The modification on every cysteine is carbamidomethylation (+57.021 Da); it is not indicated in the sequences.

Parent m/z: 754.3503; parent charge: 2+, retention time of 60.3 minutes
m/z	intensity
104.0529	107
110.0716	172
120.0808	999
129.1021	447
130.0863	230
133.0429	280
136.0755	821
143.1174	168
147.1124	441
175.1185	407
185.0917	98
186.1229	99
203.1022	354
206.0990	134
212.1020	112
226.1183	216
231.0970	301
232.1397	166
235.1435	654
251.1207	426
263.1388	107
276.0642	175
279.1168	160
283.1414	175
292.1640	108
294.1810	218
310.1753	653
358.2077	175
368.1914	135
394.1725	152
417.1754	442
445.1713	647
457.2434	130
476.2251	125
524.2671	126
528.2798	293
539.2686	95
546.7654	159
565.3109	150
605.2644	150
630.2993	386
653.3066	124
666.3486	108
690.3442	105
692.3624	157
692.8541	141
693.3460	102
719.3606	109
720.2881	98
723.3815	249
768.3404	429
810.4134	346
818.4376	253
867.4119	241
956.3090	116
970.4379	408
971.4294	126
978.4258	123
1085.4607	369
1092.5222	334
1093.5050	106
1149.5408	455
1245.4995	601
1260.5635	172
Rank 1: TEQGPQVDETQ[+0.9840]FK (98%)
Modifications: deamidation on Q11
Chemical formula: C64H98N16O26
Calculated mass: 1506.6838 Da
Precursor error: +1.5 ppm
Bond coverage: 10 of 12
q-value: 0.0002
Source protein: Aldehyde dehydrogenase, mitochondrial (Aldh2, P47738)
Location: 358-370
Species: Mus musculus
Precursor neutral mass: 1506.686 Da
Residues whose order the peaks leave open: T1-E2, P5-Q6
Peaks accounted for: y1 at 147.1124 | y2 at 294.1810 | y4 at 524.2671 | y5 at 653.3066 | y6 at 768.3404 | y7 at 867.4119 | y9 at 1092.5222 | y9^2 at 546.7654 | y10 at 1149.5408 | b2 at 231.0970 | b10 at 1085.4607 | y1-H2O at 129.1021 | y1-NH3 at 130.0863 | y8-NH3 at 978.4258 | y11-NH3 at 1260.5635 | y11-H2O^2 at 630.2993 | a2 at 203.1022 | internal-QGP at 283.1414 | F immonium at 120.0808

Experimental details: The sample comes from Mus musculus. The enzyme used for digestion was trypsin. MS2 spectra: HCD, acquired on Q Exactive Plus.